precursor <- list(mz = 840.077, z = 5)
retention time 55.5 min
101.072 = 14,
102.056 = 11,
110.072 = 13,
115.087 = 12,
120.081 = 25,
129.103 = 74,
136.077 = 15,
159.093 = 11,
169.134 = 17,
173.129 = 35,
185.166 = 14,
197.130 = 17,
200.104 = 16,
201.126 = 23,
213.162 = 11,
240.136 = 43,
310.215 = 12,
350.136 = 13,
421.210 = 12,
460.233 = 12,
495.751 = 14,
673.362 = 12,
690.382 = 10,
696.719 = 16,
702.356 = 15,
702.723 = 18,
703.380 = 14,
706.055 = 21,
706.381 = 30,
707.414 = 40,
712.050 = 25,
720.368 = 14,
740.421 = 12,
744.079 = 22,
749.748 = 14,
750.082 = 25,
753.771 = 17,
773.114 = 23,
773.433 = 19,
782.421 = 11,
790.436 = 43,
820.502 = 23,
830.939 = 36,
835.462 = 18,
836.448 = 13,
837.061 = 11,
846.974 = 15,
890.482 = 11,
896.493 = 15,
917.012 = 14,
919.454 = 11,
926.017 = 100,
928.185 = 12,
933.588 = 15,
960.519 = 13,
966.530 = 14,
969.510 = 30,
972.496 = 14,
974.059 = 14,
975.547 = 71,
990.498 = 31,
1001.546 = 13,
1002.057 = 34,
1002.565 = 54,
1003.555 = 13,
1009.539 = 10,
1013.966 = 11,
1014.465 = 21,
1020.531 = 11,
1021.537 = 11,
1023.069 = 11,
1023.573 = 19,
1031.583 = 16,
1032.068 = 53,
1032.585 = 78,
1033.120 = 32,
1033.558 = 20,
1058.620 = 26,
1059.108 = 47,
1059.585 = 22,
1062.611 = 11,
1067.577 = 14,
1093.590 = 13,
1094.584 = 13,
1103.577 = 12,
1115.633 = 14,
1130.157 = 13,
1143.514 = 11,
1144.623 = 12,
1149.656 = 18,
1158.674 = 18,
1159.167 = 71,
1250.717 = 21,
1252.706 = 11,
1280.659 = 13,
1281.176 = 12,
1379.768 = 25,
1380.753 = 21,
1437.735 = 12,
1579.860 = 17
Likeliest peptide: EKYDAIAQAIAELHKAGQPVLVGTISIETSELLSTMLKK
Estimated confidence: 0.90
PTMs: none; Share of listed intensity explained: 52%; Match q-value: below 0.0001; Protein: Protein translocase subunit SecA (secA, Q72DV4); Protein positions: 415-453
Explained peaks: 707.414: y6 | 820.502: y7 +L | 933.588: y8 +L | 1062.611: y9 +E | 1149.656: y10 +S | 1250.717: y11 +T | 1379.768: y12 +E | 690.382: y12^2+ | 1579.860: y14 +SI | 790.436: y14^2+ | 846.974: y15^2+ +I | 926.017: y17^2+ +GT | 975.547: y18^2+ +V | 1130.157: y21^2+ +PVL | 753.771: y21^3+ | 421.210: b3 +EKY | 720.368: b6 +DAI | 919.454: b8 +AQ | 460.233: b8^2+ | 990.498: b9 +A | 495.751: b9^2+ | 1103.577: b10 +I | 969.510: b18^2+ | 1067.577: b20^2+ +PV | 712.050: b20^3+ | 749.748: b21^3+ +L | 835.462: b24^3+ +VGT | 129.103: y1-H2O | 917.012: y17-H2O^2+ | 966.530: y18-H2O^2+ | 1023.069: y19-H2O^2+ | 1023.573: y19-NH3^2+ | 240.136: b2-H2O | 702.356: b6-H2O | 972.496: b9-H2O | 960.519: b18-H2O^2+ | 1009.539: b19-NH3^2+ | 102.056: a1 | 836.448: precursor-H2O^5+ | 169.134: int. PV-CO | 173.129: int. IS-CO | 185.166: int. VL-CO | 197.130: int. PV | 200.104: int. AQ | 201.126: int. IS | 213.162: int. VL | 310.215: int. PVL | 350.136: int. YDA | 101.072: immonium Q | 110.072: immonium H | 136.077: immonium Y | 750.082: b21^3+ 13C

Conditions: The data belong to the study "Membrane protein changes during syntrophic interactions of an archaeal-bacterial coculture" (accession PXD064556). Organisms in this study: Nitratidesulfovibrio vulgaris str. Hildenborough and Methanococcus maripaludis S2. Recorded for this sample: material: whole cells; medium: CCMA medium, anaerobic, 37 °C; time: stationary phase. Digestion of the proteins employed trypsin. MS instrument: Orbitrap Exploris 480 | fragmentation: HCD.